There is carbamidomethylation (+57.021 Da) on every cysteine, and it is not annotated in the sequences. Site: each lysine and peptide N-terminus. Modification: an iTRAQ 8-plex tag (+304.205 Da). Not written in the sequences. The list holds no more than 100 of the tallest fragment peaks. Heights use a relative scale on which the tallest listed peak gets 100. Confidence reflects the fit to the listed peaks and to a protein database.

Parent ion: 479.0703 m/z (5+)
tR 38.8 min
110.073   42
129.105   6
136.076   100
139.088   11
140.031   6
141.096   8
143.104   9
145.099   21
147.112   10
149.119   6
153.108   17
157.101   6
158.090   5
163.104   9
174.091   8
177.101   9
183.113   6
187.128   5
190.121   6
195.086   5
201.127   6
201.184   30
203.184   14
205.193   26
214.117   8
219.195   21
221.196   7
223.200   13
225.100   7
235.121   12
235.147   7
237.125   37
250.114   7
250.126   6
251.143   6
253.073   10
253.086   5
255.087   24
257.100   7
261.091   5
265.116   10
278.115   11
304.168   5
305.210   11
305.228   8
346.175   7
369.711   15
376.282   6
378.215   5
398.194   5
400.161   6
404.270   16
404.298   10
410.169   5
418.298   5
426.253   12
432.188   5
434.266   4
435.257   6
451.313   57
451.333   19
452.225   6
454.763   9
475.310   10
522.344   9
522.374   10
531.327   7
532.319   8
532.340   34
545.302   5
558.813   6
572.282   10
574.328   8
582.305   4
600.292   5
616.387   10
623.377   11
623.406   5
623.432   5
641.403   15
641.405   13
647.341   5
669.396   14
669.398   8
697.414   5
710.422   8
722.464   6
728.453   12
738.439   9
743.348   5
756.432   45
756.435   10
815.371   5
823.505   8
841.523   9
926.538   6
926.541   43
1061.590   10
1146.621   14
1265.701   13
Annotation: y1 (451.313); y3 (623.406); y4 (722.464); b2 (475.310); b3 (532.340); b4 (669.398); b5 (756.432); b6++ (435.257); b7 (926.538); b8++ (545.302); b9 (1146.621); b10++ (647.341); y5-H2O++ (434.266); b5-H2O++ (369.711); b6-H2O++ (426.253); b7-H2O++ (454.763); a1 (376.282); a4 (641.403); int(GYG) (278.115); H immonium (110.073); Y immonium (136.076); whole tag (305.210)
Proposed peptides:
- VAGHSLGYGFVNYVTAK - very strong
PTMs: only the fixed ones
Molecular formula: C97[13C]14H171N27[15N]2O29
Error: -2.4 ppm
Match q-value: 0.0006
Source protein: ELAV-like protein (ELAVL1, A0ABI8AG74)
Location: 56-72
Measured neutral mass: 2390.315 Da
Residues whose order the peaks leave open: V1-A2, V11-Y13, T15-A16

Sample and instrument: Organism: Felis catus. Experimental condition: time: 7 days post-infection. Peptides were generated by digestion with trypsin. Spectrometer: TripleTOF 5600.